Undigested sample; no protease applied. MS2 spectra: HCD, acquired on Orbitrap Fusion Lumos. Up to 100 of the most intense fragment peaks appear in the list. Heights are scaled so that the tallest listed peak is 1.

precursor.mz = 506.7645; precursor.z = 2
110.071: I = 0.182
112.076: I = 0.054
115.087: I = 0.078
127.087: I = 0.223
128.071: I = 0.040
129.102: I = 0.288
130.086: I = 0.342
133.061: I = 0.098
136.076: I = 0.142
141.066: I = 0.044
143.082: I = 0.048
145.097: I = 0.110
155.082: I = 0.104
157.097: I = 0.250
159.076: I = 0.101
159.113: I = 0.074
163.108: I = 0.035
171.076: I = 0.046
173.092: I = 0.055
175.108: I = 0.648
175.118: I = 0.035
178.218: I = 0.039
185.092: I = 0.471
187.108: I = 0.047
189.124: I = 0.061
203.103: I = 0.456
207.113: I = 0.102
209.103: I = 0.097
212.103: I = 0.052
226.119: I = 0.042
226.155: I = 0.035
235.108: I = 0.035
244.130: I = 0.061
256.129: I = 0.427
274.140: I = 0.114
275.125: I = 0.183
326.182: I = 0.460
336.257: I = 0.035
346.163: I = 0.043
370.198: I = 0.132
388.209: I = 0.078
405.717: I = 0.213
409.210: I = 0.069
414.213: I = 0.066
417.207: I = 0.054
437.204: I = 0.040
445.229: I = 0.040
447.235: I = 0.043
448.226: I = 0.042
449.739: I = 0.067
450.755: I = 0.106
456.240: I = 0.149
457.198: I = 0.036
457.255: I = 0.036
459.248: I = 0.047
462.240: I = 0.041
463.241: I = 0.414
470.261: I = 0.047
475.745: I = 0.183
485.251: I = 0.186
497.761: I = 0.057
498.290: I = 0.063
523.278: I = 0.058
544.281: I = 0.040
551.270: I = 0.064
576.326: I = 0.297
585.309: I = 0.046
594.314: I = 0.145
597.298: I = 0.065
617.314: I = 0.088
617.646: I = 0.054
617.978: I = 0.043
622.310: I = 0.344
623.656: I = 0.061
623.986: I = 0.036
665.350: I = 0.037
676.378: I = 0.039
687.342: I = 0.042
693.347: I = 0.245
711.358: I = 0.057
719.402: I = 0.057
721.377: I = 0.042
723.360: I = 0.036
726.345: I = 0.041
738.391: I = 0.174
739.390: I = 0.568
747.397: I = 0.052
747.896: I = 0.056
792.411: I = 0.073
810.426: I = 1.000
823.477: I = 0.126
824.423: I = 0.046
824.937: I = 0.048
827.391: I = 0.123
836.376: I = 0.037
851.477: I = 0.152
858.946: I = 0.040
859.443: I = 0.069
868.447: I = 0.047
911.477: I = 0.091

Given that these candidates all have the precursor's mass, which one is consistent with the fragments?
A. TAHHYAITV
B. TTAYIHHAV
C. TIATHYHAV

TTAYIHHAV, listed as B. Matches among the b and y ions: 4 for A, 15 for B and 6 for C.

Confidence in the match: high, 99%
Fragment ions: H immonium at 110.071, Y immonium at 136.076, internal TA-CO at 145.097, internal TA-H2O at 155.082, internal TA at 173.092, a2 at 175.108, b2-H2O at 185.092, y2 at 189.124, b2 at 203.103, internal AY-CO at 207.113, internal HA at 209.103, internal AY at 235.108, b3-H2O at 256.129, b3 at 274.140, internal HH at 275.125, y3 at 326.182, internal HHA at 346.163, y6^2 at 370.198, internal IHH at 388.209, y7^2 at 405.717, a4 at 409.210, internal YIH at 414.213, b4 at 437.204, y4-H2O at 445.229, y8-H2O^2 at 447.235, b8^2 at 448.226, y8^2 at 456.240, internal IHHA at 459.248, y4 at 463.241, internal AYIH at 485.251, p-H2O^2 at 497.761, internal YIHH at 551.270, y5 at 576.326, b6 at 687.342, y6 at 739.390, y7 at 810.426, y8 at 911.477